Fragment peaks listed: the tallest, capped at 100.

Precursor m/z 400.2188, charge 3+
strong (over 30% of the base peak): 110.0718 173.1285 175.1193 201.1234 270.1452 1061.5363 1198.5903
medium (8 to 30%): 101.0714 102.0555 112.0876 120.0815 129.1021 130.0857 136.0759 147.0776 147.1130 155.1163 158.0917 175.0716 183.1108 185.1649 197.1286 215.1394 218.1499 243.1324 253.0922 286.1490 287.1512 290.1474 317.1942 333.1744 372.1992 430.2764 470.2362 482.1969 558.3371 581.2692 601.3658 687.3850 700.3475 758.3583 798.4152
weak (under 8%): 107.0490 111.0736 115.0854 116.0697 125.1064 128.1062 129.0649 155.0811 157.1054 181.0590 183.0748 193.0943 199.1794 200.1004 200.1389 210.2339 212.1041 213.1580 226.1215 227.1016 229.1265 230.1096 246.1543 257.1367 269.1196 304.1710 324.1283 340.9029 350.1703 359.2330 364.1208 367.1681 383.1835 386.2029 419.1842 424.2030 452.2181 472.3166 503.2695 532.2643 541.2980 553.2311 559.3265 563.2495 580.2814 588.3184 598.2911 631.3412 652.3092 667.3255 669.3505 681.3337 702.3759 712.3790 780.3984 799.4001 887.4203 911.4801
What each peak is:
y_1 +K: 147.1130
y_2 +A: 218.1499
y_3 +D: 333.1744
y_4 +H: 470.2362
y_5 +Q: 598.2911
y_6 2+ +T: 350.1703
y_7 +V: 798.4152
y_8 +L: 911.4801
b_2 +LS: 201.1234
b_6: 601.3658
y_1-H2O: 129.1021
y_1-NH3: 130.0857
y_2-H2O: 200.1389
y_4-H2O: 452.2181
y_5-H2O: 580.2814
y_5-NH3: 581.2692
y_6-H2O: 681.3337
y_7-H2O: 780.3984
b_2-H2O: 183.1108
b_3-H2O: 270.1452
b_7-NH3: 712.3790
a_2: 173.1285
int HDA: 324.1283
int TQHD: 482.1969
Imm-Q: 101.0714
Imm-H: 110.0718
Imm-H iso1: 111.0736
Candidates: {"LSSLVTQHDAK": 0.99}
Mods: none | Molecular formula: C51H87N15O18 | Calculated monoisotopic mass: 1197.6354 Da | Mass error: -0.6 ppm | Share of listed intensity explained: 45% | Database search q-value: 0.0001 | From protein: Tyrosine--tRNA ligase, cytoplasmic (Yars1, Q4KM49) | Protein positions: 136-146 | Organism: Rattus norvegicus | Precursor neutral mass: 1197.635 Da | Order taken from the database: L1-S2

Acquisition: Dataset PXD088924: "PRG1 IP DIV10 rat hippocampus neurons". Sample source (organism): Rattus norvegicus. Sample conditions: material: primary hippocampal neurons, immunoprecipitate; time: 10 days in vitro. Digestion: trypsin. Run on Q Exactive HF-X. The peak lists were processed by MaxQuant, which moves fragments of known charge to their 1+ m/z.